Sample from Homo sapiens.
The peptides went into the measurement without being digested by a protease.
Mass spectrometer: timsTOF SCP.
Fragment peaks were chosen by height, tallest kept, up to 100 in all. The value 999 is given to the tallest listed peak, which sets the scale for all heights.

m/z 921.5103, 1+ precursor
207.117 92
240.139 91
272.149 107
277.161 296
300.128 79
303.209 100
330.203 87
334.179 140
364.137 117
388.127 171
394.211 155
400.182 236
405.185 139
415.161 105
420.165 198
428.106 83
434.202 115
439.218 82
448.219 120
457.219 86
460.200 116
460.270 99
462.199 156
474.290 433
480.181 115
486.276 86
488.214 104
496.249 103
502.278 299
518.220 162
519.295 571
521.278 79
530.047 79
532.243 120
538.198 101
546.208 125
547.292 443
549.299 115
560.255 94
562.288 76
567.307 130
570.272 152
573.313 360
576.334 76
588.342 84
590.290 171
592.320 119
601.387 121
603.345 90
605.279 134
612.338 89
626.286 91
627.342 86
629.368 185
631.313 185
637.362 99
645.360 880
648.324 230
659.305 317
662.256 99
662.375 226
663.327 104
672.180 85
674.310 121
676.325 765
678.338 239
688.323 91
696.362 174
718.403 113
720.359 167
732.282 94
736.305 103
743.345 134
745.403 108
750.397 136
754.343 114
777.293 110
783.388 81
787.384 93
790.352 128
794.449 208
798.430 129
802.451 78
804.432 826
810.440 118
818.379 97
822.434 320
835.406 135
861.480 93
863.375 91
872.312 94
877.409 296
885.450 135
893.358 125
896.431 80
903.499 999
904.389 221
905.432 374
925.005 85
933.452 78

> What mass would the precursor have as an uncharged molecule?
In daltons, 920.503, from (m/z − 1.00728) × 1.

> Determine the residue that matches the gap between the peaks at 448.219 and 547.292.
The residue matching the gap of 99.073 is valine (V), residue mass 99.068.

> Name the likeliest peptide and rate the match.
LYGNVEKV
Assignment confidence: firm

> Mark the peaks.
277.161 is b2; 334.179 is b3; 400.182 is internal GNVE; 434.202 is internal YGNV; 448.219 is b4; 474.290 is y4; 519.295 is a5; 547.292 is b5; 588.342 is y5; 627.342 is y6-H2O; 645.360 is y6; 659.305 is b6-NH3; 676.325 is b6; 804.432 is b7; 903.499 is precursor-H2O

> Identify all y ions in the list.
y4, y5 and y6.

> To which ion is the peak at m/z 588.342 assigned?
Ion y5 is the peak at m/z 588.342: the last 5 residues (NVEKV), charge 1+.

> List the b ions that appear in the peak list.
b2, b3, b4, b5, b6 and b7.